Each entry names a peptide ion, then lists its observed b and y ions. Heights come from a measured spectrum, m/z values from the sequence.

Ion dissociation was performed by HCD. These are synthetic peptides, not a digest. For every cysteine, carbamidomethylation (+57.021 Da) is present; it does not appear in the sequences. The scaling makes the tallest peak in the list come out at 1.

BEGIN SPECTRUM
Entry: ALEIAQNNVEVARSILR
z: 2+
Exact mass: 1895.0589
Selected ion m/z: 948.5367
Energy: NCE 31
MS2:
(175.119 0.59) y1
(185.128 0.24) b2
(314.171 0.49) b3
(427.255 0.15) b4
(488.319 0.14) y4
(498.292 0.13) b5
(578.844 0.03) y10^2
(626.351 0.04) b6
(635.865 0.05) y11^2
(699.894 0.05) y12^2
(715.457 0.03) y6
(735.413 0.17) y13^2
(791.955 1.00) y14^2
(814.526 0.31) y7
(856.476 0.17) y15^2
(913.018 0.03) y16^2
(943.568 0.04) y8
(953.505 0.08) b9
(1408.754 0.09) b13
(1469.818 0.05) y13
(1608.870 0.04) b15
(1721.954 0.30) b16
END SPECTRUM

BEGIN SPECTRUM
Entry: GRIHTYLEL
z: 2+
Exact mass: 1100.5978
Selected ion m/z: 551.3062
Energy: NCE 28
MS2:
(132.102 0.11) y1
(214.130 0.02) b2
(261.145 0.10) y2
(283.164 0.13) b5^2
(327.214 0.02) b3
(364.696 0.60) b6^2
(374.229 0.06) y3
(421.238 0.68) b7^2
(464.273 0.19) b4
(485.759 1.00) b8^2
(565.320 0.17) b5
(638.340 0.01) y5
(728.384 0.46) b6
(775.398 0.01) y6
(841.468 0.51) b7
(970.510 0.19) b8
END SPECTRUM

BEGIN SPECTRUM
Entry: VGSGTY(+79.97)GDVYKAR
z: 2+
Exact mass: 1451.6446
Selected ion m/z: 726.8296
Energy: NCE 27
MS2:
(157.097 0.06) b2
(175.119 0.09) y1
(244.129 0.04) b3
(246.156 0.16) y2
(301.151 0.03) b4
(374.251 0.14) y3
(402.198 0.03) b5
(526.234 0.06) y8^2
(537.314 0.23) y4
(576.758 0.20) y9^2
(605.269 0.63) y10^2
(636.383 0.21) y5
(639.774 0.40) b12^2
(645.228 0.04) b6
(648.785 0.95) y11^2
(677.295 1.00) y12^2
(751.410 0.07) y6
(808.431 0.32) y7
(817.276 0.08) b8
(916.345 0.04) b9
(1051.461 0.21) y8
(1079.408 0.02) b10
(1152.509 0.09) y9
(1207.503 0.02) b11
(1209.530 0.07) y10
(1278.540 0.02) b12
(1296.562 0.03) y11
(1353.583 0.03) y12
END SPECTRUM

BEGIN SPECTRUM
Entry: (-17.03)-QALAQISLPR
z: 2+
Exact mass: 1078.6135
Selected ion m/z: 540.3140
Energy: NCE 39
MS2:
(175.119 0.19) y1
(183.076 0.07) b2
(272.172 0.56) y2
(296.160 0.72) b3
(367.198 0.35) b4
(385.256 0.15) y3
(472.288 1.00) y4
(495.256 0.06) b5
(585.372 0.90) y5
(608.340 0.03) b6
(713.430 0.46) y6
(784.468 0.22) y7
END SPECTRUM

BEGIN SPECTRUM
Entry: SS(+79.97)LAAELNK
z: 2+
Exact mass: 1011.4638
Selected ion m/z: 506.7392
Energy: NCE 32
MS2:
(147.113 0.11) y1
(255.038 0.06) b2
(261.156 0.24) y2
(368.122 0.02) b3
(374.240 0.19) y3
(503.282 0.19) y4
(574.320 0.58) y5
(645.357 1.00) y6
(758.441 0.09) y7
END SPECTRUM

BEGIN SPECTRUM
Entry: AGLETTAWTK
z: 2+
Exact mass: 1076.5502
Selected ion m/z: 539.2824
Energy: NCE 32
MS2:
(129.066 0.09) b2
(147.113 0.13) y1
(242.150 0.30) b3
(248.160 0.33) y2
(371.193 0.07) b4
(434.240 0.33) y3
(472.240 0.02) b5
(475.253 0.02) y8^2
(505.277 0.23) y4
(606.325 0.33) y5
(707.372 1.00) y6
(836.415 0.84) y7
(949.499 0.07) y8
(1006.520 0.12) y9
END SPECTRUM

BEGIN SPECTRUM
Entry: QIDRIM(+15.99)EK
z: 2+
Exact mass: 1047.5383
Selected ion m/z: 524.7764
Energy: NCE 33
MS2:
(147.113 0.68) y1
(242.150 0.08) b2
(276.155 0.23) y2
(357.177 0.08) b3
(387.202 0.06) b6^2
(423.191 0.09) y3
(513.278 1.00) b4
(536.275 0.15) y4
(626.362 0.57) b5
(773.397 0.29) b6
(902.440 0.16) b7
END SPECTRUM

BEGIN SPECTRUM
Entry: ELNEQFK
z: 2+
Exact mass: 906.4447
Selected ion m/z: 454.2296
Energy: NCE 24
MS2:
(147.113 0.39) y1
(243.134 0.12) b2
(294.181 0.48) y2
(333.166 0.18) y5^2
(389.708 0.06) y6^2
(422.240 0.28) y3
(551.282 0.38) y4
(614.278 0.01) b5
(665.325 1.00) y5
(778.409 0.05) y6
END SPECTRUM

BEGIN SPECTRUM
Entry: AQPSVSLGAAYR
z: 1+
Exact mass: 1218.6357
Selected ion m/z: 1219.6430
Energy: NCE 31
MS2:
(175.119 1.00) y1
(200.103 0.35) b2
(537.278 0.31) y5
(570.288 0.22) b6
(650.362 0.23) y6
(683.372 0.46) b7
(737.394 0.22) y7
(740.394 0.26) b8
(811.431 0.34) b9
(836.462 0.21) y8
(882.468 0.21) b10
(1020.547 0.47) y10
(1045.531 0.22) b11
END SPECTRUM

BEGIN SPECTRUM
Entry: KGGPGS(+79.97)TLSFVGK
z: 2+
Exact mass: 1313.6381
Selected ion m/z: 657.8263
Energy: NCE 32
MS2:
(147.113 0.35) y1
(186.124 0.38) b2
(204.134 1.00) y2
(243.145 0.08) b3
(303.203 0.33) y3
(397.219 0.07) b5
(450.271 0.13) y4
(537.303 0.17) y5
(565.268 0.03) y11^2
(650.387 0.06) y6
(751.435 0.07) y7
(778.349 0.04) b8
(865.382 0.06) b9
(1012.450 0.14) b10
(1111.518 0.11) b11
(1129.529 0.08) y11
(1168.540 0.04) b12
(1186.550 0.08) y12
END SPECTRUM

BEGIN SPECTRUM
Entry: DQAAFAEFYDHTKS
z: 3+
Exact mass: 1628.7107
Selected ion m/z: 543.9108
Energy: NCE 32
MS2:
(106.050 0.04) y1
(234.145 0.10) y2
(236.629 0.02) y4^2
(244.093 1.00) b2
(315.130 0.31) b3
(335.193 0.10) y3
(375.674 0.03) y6^2
(386.167 0.07) b4
(449.209 0.13) y7^2
(472.251 0.21) y4
(513.730 0.07) y8^2
(549.249 0.28) y9^2
(587.278 0.17) y5
(622.783 0.19) y10^2
(658.301 0.09) y11^2
(693.820 0.07) y12^2
(750.342 0.27) y6
(897.410 0.36) y7
(1026.453 0.27) y8
(1097.490 0.27) y9
(1244.558 0.06) y10
END SPECTRUM

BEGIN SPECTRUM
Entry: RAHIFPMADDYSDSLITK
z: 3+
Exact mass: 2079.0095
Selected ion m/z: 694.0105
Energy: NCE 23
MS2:
(147.113 0.04) y1
(239.648 0.04) b4^2
(248.160 0.08) y2
(313.182 0.21) b5^2
(361.245 0.03) y3
(361.708 0.20) b6^2
(365.204 0.06) b3
(427.229 0.22) b7^2
(462.747 0.24) b8^2
(463.745 0.05) y8^2
(478.288 0.19) b4
(520.261 0.19) b9^2
(521.259 0.02) y9^2
(561.361 0.03) y5
(577.774 0.38) b10^2
(578.772 0.04) y10^2
(614.291 0.03) y11^2
(625.357 0.87) b5
(659.306 0.16) b11^2
(702.822 0.06) b12^2
(728.337 1.00) y13^2
(760.335 0.03) b13^2
(763.420 0.28) y7
(801.871 0.15) y14^2
(803.851 0.03) b14^2
(853.450 0.06) b7
(860.393 0.05) b15^2
(916.935 0.05) b16^2
(924.487 0.05) b8
(926.483 0.22) y8
(926.943 0.06) y16^2
(967.459 0.03) b17^2
(1039.514 0.01) b9
(1041.510 0.14) y9
(1154.541 0.04) b10
(1156.537 0.20) y10
(1227.574 0.20) y11
(1358.614 0.03) y12
(1455.667 0.08) y13
END SPECTRUM